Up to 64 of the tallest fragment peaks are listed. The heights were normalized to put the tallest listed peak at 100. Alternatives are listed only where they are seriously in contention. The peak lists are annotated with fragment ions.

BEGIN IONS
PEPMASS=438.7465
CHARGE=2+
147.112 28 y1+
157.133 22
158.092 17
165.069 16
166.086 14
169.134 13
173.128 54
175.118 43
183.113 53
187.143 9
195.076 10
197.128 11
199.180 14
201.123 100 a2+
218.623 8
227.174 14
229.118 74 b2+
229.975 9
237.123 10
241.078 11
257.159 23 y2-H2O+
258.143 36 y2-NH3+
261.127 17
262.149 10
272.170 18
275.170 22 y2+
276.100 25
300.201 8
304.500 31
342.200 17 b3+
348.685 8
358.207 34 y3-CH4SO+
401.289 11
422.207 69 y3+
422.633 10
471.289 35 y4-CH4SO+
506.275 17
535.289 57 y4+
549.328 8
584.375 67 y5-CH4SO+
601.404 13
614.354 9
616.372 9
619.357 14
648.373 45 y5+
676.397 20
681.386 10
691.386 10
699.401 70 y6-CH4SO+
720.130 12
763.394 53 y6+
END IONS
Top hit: LDLLM[+15.9949]QK (firm, 99%)
Precursor mass error: -0.2 ppm
Share of listed intensity explained: 55%
Precursor neutral mass: 875.478 Da

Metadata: Species sampled: Homo sapiens. Recorded for this sample: material: cells; extract: streptavidin pull-down of biotinylated proteins. Protease: trypsin. The peptides were measured on Q Exactive HF. Fragment m/z values are singly charged equivalents where a charge could be assigned, and as recorded otherwise.